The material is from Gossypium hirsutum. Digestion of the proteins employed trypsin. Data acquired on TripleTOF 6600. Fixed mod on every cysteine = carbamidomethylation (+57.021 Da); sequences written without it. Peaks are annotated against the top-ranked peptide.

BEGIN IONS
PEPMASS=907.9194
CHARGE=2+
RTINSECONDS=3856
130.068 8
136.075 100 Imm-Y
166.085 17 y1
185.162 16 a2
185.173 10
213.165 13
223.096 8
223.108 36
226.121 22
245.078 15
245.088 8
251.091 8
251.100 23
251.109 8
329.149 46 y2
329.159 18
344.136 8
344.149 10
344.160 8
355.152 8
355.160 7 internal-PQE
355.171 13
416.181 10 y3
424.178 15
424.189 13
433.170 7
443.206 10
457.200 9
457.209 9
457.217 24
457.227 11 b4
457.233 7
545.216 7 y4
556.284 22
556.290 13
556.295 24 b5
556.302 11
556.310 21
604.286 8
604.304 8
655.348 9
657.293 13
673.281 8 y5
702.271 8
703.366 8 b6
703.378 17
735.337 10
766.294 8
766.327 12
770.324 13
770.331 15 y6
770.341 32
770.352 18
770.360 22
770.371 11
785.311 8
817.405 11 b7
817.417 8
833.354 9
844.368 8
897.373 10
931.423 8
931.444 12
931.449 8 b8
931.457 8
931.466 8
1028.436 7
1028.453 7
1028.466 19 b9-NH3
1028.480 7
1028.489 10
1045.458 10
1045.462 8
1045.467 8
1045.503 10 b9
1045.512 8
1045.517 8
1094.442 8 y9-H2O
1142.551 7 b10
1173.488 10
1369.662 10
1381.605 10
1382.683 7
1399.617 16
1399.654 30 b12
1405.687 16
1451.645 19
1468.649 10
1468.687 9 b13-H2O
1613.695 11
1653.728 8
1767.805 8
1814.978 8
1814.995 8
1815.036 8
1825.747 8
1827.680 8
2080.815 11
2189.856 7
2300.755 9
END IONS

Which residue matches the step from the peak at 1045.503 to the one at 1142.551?
Subtraction gives 97.048, which matches the residue mass of proline (P) (97.053).

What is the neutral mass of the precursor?
Subtract 1.00728 from the m/z and multiply the result by 2: 1813.824 Da.

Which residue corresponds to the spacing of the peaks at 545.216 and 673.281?
The difference is 128.065, which corresponds to glutamine (Q), residue mass 128.059.

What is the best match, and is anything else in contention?
LVDEVFNNNPQESYF (secure)

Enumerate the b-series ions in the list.
b4, b5, b6, b7, b8, b9, b10 and b12.

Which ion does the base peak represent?
The ion Imm-Y accounts for m/z 136.075: the immonium ion of tyrosine.

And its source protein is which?
Vicilin GC72-A (P09799), residues 562 to 576; it is shared, with other genes numbering 4.

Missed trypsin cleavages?
Missed sites: 0.